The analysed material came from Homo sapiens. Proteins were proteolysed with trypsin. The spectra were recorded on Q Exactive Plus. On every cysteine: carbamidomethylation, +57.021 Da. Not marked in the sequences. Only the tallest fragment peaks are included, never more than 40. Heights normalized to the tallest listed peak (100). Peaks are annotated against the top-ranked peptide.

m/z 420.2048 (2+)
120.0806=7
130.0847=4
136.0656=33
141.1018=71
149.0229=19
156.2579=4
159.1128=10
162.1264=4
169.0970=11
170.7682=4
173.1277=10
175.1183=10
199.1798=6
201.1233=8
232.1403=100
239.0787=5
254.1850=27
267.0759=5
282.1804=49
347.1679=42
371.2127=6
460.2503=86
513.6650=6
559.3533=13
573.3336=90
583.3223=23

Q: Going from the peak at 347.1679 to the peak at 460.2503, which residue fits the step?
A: The residue mass of leucine or isoleucine (L/I) is 113.0841, which matches the gap of 113.0824.

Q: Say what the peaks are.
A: {"b2-98": 169.0970, "y1": 175.1183, "y2": 232.1403, "a2": 239.0787, "b2": 267.0759, "b3-98": 282.1804, "y3": 347.1679, "precursor-98^2+": 371.2127, "y4": 460.2503, "y5": 573.3336}

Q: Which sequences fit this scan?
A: S[Phospho]VILDGR
P(correct): 99%

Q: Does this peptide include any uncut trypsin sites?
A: No missed cleavages.